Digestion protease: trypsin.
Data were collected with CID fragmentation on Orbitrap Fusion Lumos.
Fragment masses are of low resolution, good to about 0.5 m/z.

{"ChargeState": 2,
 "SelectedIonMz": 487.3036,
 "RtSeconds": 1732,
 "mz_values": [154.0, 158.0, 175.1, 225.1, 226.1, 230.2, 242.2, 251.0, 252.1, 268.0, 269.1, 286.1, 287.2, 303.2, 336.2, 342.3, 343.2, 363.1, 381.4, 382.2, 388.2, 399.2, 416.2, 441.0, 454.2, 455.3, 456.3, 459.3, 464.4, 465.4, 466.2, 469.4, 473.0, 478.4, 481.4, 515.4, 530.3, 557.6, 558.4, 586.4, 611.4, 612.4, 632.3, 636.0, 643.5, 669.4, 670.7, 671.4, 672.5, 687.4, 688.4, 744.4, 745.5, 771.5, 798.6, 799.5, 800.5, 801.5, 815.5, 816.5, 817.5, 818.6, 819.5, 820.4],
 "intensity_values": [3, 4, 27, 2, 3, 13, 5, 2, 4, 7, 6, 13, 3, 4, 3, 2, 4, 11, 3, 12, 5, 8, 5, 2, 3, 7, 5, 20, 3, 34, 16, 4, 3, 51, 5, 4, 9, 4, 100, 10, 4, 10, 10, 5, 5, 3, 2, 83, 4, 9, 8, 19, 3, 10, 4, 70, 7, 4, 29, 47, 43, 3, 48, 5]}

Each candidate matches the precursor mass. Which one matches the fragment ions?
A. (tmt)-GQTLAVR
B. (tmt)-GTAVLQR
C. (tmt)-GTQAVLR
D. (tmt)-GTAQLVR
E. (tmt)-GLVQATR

Candidate B. b and y ions with a match: 4 for A, 12 for B, 6 for C, 8 for D and 4 for E.

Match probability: 99%
Ion assignments: y_1 +R = 175.1, y_2 +Q = 303.2, y_3 +L = 416.2, y_4 +V = 515.4, y_5 +A = 586.4, y_6 +T = 687.4, b_1 +(tmt)-G = 287.2, b_2 +T = 388.2, b_3 +A = 459.3, b_4 +V = 558.4, b_5 +L = 671.4, b_6 +Q = 799.5, y_2-NH3 = 286.1, y_3-NH3 = 399.2, y_6-H2O = 669.4, a_4 = 530.3, a_6 = 771.5, parent-H2O^2 = 478.4, b_5 13C = 672.5, b_6 13C = 800.5